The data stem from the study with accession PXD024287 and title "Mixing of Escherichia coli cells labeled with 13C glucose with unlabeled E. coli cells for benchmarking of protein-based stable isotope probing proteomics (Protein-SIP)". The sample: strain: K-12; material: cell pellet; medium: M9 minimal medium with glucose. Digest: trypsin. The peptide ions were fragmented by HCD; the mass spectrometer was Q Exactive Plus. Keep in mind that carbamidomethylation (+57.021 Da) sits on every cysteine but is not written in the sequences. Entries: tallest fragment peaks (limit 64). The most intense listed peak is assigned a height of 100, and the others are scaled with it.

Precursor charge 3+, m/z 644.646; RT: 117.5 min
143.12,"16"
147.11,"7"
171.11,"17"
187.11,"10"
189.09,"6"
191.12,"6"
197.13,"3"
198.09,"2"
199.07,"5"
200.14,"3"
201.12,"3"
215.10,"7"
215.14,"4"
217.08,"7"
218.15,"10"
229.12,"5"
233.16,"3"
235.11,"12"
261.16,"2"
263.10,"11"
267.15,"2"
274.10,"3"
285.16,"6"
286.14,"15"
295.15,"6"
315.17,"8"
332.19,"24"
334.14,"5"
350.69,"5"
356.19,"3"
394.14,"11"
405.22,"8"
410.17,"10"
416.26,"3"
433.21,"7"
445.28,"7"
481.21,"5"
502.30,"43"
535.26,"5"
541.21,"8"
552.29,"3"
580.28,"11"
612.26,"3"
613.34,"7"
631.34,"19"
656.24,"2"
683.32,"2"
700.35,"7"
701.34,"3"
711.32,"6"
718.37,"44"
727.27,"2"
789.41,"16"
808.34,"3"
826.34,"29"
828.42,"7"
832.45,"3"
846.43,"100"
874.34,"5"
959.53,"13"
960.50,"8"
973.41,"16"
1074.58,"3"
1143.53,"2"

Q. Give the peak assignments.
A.
| m/z | ion |
|---|---|
| 143.12 | a2 |
| 147.11 | y1 |
| 171.11 | b2 |
| 189.09 | int(SE-CO) |
| 199.07 | int(SE-H2O) |
| 200.14 | y2-H2O |
| 201.12 | y2-NH3 |
| 217.08 | int(SE) |
| 218.15 | y2 |
| 233.16 | int(FL-CO) |
| 235.11 | int(DF-CO) |
| 261.16 | int(FL) |
| 263.10 | int(DF) |
| 267.15 | int(FF-CO) |
| 274.10 | int(SEG) |
| 285.16 | int(GLN) |
| 286.14 | b3 |
| 295.15 | int(FF) |
| 315.17 | y3-NH3 |
| 332.19 | y3 |
| 334.14 | int(ADF) |
| 350.69 | y7-H2O^2 |
| 356.19 | int(GLNA) |
| 394.14 | int(FMD) |
| 405.22 | a4 |
| 410.17 | int(DFF) |
| 433.21 | b4 |
| 445.28 | y4 |
| 481.21 | int(ADFF) |
| 502.30 | y5 |
| 541.21 | int(DFFM) |
| 580.28 | b5 |
| 613.34 | y6-H2O |
| 631.34 | y6 |
| 683.32 | a6 |
| 711.32 | b6 |
| 718.37 | y7 |
| 789.41 | y8 |
| 808.34 | b7-H2O |
| 826.34 | b7 |
| 828.42 | y9-H2O |
| 846.43 | y9 |
| 959.53 | y10 |
| 973.41 | b8 |
| 1143.53 | b10 |

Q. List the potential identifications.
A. VADFFMDFLGASEGLNAK - 0.99

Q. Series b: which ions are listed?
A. b2, b3, b4, b5, b6, b7, b8 and b10.

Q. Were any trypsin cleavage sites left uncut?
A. No missed cleavages.

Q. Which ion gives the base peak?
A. m/z 846.43 is identified as y9, representing the last 9 residues (GASEGLNAK), charge 1+.